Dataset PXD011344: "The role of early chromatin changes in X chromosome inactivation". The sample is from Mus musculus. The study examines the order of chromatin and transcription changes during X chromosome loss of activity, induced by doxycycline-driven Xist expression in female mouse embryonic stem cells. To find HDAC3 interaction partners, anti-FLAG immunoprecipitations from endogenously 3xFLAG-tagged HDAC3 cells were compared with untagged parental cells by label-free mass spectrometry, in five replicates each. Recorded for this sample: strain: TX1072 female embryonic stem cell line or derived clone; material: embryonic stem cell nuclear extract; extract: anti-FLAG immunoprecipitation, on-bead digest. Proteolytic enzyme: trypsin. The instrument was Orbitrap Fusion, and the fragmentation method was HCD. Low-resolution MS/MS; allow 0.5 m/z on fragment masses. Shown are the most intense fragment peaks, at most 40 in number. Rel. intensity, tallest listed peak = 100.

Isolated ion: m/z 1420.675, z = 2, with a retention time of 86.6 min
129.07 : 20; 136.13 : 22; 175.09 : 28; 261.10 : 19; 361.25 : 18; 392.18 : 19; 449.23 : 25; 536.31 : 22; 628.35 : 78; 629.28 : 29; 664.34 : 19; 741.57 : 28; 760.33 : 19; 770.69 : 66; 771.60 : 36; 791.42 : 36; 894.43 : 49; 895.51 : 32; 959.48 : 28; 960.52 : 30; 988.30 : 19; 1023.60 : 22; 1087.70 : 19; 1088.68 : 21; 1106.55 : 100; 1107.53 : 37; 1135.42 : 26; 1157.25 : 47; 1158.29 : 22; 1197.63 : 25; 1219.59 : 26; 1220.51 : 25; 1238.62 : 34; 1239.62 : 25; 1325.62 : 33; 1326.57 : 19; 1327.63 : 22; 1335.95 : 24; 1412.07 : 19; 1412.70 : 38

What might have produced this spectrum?
GLFEQRVEQYLEELPDTEQSGMNK
Confidence: 99%

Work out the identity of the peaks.
129.07 (y1-H2O) | 136.13 (imm. Y) | 261.10 (y2) | 392.18 (y3) | 449.23 (y4) | 536.31 (y5) | 664.34 (y6) | 894.43 (y8) | 895.51 (y8 iso1) | 959.48 (b8) | 1087.70 (b9) | 1106.55 (y10) | 1107.53 (y10 iso1) | 1197.63 (y20^2) | 1219.59 (y11) | 1220.51 (y11 iso1) | 1335.95 (y22^2)

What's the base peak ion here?
The peak at m/z 1106.55 is assigned to y10, which represents the last 10 residues (PDTEQSGMNK), charge 1+.

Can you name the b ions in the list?
b8 and b9.

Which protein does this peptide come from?
DENN domain-containing protein 2B (Dennd2b, Q924W7), residues 1095 to 1118.